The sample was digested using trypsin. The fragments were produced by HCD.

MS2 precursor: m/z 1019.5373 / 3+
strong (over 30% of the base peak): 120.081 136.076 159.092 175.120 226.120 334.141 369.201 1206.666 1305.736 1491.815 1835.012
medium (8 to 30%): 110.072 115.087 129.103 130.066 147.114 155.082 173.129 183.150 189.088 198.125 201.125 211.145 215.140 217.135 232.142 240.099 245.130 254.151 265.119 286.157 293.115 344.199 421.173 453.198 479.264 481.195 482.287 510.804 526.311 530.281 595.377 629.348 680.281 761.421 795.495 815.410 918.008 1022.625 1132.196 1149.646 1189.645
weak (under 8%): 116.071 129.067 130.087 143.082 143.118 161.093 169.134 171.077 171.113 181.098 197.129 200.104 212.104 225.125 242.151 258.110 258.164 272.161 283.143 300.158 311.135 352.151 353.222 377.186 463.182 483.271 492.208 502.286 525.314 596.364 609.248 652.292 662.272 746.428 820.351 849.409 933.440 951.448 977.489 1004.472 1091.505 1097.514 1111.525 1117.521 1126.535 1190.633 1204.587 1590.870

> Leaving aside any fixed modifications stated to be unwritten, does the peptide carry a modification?
No, none to report.

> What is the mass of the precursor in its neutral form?
3055.590 Da [(m/z − 1.00728) × 3].

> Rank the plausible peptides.
STYEQATGLASLPFVWVGEPQSLLIHGR
Probability correct: 99%

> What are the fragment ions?
110.07 [immonium H], 120.08 [immonium F], 136.08 [immonium Y], 143.12 [int GL-CO], 159.09 [immonium W], 161.09 [a2], 171.08 [b2-H2O], 171.11 [int GL], 173.13 [int SL-CO], 175.12 [y1], 183.15 [int LP-CO], 189.09 [b2], 198.13 [int PQ-CO], 200.10 [int QA], 201.13 [int SL], 211.15 [int LP], 217.14 [int PF-CO], 226.12 [int PQ], 232.14 [y2], 240.10 [int EQ-H2O], 242.15 [int GLA], 245.13 [int PF], 254.15 [int TGL-H2O], 258.11 [int EQ], 258.16 [int VW-CO], 265.12 [int TY], 272.16 [int TGL], 286.16 [int VW], 293.12 [int YE], 334.14 [b3-H2O], 344.20 [int PFV], 352.15 [b3], 369.20 [y3], 421.17 [int YEQ], 453.20 [a4], 463.18 [b4-H2O], 481.20 [b4], 482.29 [y4], 492.21 [int YEQA], 502.29 [y9-NH3++], 510.80 [y9++], 530.28 [int PFVW], 595.38 [y5], 609.25 [b5], 629.35 [int PFVWV], 795.50 [y7], 820.35 [b8-H2O], 918.01 [y16++], 933.44 [b9-H2O], 951.45 [b9], 1004.47 [b10-H2O], 1091.51 [b11-H2O], 1149.65 [y10], 1189.65 [y11-NH3], 1204.59 [b12-H2O], 1206.67 [y11], 1305.74 [y12], 1491.82 [y13], 1590.87 [y14], 1835.01 [y16]

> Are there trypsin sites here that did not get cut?
Missed sites: 0.

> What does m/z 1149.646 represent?
The identity of the m/z 1149.646 peak is y10: the last 10 residues (EPQSLLIHGR), charge 1+.